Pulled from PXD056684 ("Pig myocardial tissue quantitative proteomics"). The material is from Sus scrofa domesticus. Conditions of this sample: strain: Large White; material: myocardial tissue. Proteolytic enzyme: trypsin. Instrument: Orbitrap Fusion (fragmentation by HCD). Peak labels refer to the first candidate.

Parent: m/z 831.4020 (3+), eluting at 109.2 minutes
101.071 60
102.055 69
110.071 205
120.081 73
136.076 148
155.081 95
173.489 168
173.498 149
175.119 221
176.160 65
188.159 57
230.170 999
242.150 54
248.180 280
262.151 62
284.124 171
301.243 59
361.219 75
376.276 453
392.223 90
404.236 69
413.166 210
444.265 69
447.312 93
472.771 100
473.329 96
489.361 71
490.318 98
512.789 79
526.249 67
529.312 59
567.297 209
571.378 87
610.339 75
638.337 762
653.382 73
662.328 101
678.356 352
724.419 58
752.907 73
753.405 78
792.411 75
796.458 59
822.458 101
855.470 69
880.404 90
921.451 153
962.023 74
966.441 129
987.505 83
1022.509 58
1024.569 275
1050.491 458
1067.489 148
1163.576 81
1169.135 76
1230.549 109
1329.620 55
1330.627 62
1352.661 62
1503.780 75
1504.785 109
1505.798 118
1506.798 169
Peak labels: 175.12 is y1 +R, 262.15 is y2 +S, 361.22 is y3 +V, 678.36 is y6 +PGY, 966.44 is y8 +C[+57.0215]Q, 1067.49 is y9 +T, 1230.55 is y10 +Y, 1329.62 is y11 +V, 404.24 is b2 +[+229.1629]-SS, 567.30 is b3 +Y, 638.34 is b4 +A, 792.41 is b6 +PG, 921.45 is b7 +E, 1050.49 is b8 +E, 1163.58 is b9 +I, 610.34 is a4, 284.12 is internal PGE, 413.17 is internal PGEE, 526.25 is internal PGEEI, 101.07 is Q immonium, 102.06 is E immonium, 136.08 is Y immonium, 230.17 is tag ion, 1330.63 is y11 13C
Peptide: [+229.1629]-SSYAPGEEIVYTC[+57.0215]QPGYVSR
Assignment confidence: confident, 99%
Modified residues: a TMT 6/10/11-plex tag on the N-terminus and carbamidomethylation on C13
Calculated mass: 2491.1892 Da
Mass error: -2.0 ppm
Share of listed intensity explained: 53%
Order not fixed by the main ion series: S1-S2, P5-G6, C13-Q14, P15-Y17